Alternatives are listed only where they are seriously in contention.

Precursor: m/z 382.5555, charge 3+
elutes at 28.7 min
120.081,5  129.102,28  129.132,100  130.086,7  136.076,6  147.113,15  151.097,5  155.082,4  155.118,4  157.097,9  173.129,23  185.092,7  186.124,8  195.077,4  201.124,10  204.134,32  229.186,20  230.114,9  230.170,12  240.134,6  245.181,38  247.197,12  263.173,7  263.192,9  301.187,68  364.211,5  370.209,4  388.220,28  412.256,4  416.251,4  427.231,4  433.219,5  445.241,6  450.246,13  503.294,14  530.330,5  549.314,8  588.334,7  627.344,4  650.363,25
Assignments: y1-H2O 129.10 | y1-NH3 130.09 | y1 147.11 | y3++ 151.10 | y2-H2O 186.12 | y2 204.13 | b2 230.11 | y3 301.19 | y4-H2O 370.21 | y4 388.22 | int KSLS 416.25 | b4-H2O 427.23 | b4 445.24 | y6 588.33 | b6-H2O 627.34
Potential peptides:
#1 TQKSLSLSPGK, 0.99
Modified residues: none
Chemical formula: C49H88N14O17
Calculated mass: 1144.6452 Da
Precursor error: -0.5 ppm
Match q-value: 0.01
Source protein: Immunoglobulin gamma-1 heavy chain (P0DOX5)
Protein positions: 439-449
Protein's organism: Homo sapiens
Specificity: one end was not made by the enzyme
Stretches of unproven order: T1-Q2, K3-S4, S6-L7

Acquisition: The sample originates from Homo sapiens. The study asks whether the hypomethylating agent 5-azacytidine increases presentation of MHC-I-associated peptides derived from endogenous retroelements and cancer-testis antigens in acute myeloid leukemia cell lines. AML cell lines were treated with azacytidine or left untreated, and their MHC-I immunopeptidomes were profiled by TMT-labelled LC-MS/MS alongside RNA-seq in a proteogenomic approach. Experimental condition: strain: THP-1; material: cells; health: childhood acute monocytic leukemia; extract: MHC-I immunoprecipitated peptides (W6/32); medium: RPMI 1640 with 10% FBS. Digestion protease: trypsin. Instrument used: Orbitrap Exploris 480.